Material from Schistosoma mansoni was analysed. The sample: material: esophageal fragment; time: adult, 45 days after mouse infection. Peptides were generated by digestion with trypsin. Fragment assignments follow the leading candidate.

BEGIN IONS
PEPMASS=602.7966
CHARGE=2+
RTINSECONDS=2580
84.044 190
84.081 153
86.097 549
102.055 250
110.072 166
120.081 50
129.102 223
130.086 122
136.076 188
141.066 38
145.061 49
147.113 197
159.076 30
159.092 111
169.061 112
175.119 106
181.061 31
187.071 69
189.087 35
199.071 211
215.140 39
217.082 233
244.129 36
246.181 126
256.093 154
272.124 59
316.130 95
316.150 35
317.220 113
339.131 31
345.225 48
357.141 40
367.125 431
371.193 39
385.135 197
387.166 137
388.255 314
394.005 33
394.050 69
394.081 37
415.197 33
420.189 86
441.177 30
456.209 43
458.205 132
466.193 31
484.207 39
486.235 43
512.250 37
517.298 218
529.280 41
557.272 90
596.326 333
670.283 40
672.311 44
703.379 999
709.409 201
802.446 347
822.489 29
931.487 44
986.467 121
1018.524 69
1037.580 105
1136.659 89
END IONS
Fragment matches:
y(1): 147.11
y(2): 246.18
y(3): 317.22
y(4): 388.26
y(5): 517.30
y(6): 703.38
y(7): 802.45
y(8): 931.49
y(9): 1018.52
b(2): 187.07
y(1)-H2O: 129.10
y(1)-NH3: 130.09
b(2)-H2O: 169.06
b(3)-H2O: 256.09
b(4)-H2O: 385.14
b(5)-H2O: 484.21
b(6)-H2O: 670.28
a(1): 102.06
a(2): 159.08
internal SE-CO: 189.09
internal SE-H2O: 199.07
internal SE: 217.08
internal EAA: 272.12
internal WE: 316.13
internal SEV: 316.15
internal EAAV: 371.19
internal WEA: 387.17
internal EVW: 415.20
internal WEAA: 458.21
internal VWEA: 486.24
immonium E-H2O: 84.04
immonium K-NH3: 84.08
immonium W: 159.09
Likeliest peptide: EGSEVWEAAVK [99%]
Modified residues: none
Calculated monoisotopic mass: 1203.5772 Da
Precursor error: +1.2 ppm
Matched intensity: 62%
Cleavages seen: 9 of 10
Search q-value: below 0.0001
Observed mass: 1203.579 Da
Residues whose order the peaks leave open: E1-G2
Likely also present: SGVYQHVSGALLGGHAVR/3 at m/z 603.32, with b(2) 145.06, y(1) 175.12, b(3) 244.13, y(3) 345.23, y(6) 596.33, b(6) 672.31, y(7) 709.41, y(8) 822.49, b(10) 986.47, y(11) 1037.58, y(12) 1136.66